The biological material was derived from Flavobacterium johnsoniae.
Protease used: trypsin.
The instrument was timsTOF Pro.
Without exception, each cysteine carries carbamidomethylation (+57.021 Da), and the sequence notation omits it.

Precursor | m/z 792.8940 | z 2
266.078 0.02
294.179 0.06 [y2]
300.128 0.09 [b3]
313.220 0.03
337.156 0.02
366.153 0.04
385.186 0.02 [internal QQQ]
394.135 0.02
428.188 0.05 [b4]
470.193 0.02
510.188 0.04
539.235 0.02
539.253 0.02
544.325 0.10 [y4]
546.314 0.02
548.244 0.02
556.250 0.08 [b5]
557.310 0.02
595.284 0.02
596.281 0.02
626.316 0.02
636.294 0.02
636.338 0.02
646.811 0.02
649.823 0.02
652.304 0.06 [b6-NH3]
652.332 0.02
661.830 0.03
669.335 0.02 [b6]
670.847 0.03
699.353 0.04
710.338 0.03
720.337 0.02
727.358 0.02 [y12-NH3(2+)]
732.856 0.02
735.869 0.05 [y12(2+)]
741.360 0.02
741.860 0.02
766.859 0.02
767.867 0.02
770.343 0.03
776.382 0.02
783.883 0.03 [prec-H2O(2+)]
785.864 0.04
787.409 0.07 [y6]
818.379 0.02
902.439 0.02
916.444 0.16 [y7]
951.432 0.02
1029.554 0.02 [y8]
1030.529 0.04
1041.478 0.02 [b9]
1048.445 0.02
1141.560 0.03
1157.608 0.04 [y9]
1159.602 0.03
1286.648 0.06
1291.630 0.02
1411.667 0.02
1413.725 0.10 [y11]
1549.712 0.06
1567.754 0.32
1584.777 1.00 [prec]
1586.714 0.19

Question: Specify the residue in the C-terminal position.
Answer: Lysine (K)

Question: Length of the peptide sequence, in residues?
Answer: 13 residues in total.

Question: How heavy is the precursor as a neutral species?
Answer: That works out to 1583.773 Da: (m/z − 1.00728) × 2.

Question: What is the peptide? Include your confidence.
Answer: NGQQQIENEHIFK, confident, 99%

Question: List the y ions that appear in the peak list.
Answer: y2, y4, y6, y7, y8, y9, y11 and y12.

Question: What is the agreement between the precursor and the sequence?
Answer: The deviation from the calculated m/z of 792.8919 is +2.7 ppm.

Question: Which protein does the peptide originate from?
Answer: Chaperone protein ClpB (clpB, A0A1J7CHJ3), residues 24 to 36.

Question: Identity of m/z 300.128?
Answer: Identity of m/z 300.128: b3 - the first 3 residues (NGQ), charge 1+.